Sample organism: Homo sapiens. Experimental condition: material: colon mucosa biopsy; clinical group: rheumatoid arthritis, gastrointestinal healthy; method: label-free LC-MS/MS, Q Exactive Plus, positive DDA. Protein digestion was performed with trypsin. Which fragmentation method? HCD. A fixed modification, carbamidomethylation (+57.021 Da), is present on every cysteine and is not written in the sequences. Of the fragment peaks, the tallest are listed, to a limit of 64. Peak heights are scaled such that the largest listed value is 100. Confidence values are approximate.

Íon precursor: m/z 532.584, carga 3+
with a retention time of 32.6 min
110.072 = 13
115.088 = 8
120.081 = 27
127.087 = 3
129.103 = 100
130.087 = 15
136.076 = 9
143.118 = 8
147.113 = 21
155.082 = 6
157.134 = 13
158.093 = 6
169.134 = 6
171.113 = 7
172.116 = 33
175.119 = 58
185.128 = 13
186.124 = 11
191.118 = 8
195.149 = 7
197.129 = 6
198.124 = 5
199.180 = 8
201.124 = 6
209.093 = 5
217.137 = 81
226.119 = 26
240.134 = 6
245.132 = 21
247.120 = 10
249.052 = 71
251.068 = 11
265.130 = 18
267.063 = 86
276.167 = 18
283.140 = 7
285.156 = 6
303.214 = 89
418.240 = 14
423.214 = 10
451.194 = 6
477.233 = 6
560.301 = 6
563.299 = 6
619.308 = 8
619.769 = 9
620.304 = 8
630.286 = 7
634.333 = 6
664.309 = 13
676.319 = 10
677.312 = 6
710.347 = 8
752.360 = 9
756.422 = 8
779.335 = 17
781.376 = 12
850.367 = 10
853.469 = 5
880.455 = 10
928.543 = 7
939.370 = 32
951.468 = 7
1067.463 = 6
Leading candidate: MILGNKCDMN[Deamidated]DKR - 35%
Assigned peaks: y1-NH3 (158.093) | y1 (175.119) | a2 (217.137) | b2 (245.132) | int. LGN (285.156) | y2 (303.214) | y3 (418.240) | y10 2+ (619.769) | y5 (664.309) | y6 (779.335) | y7 (939.370) | y8 (1067.463)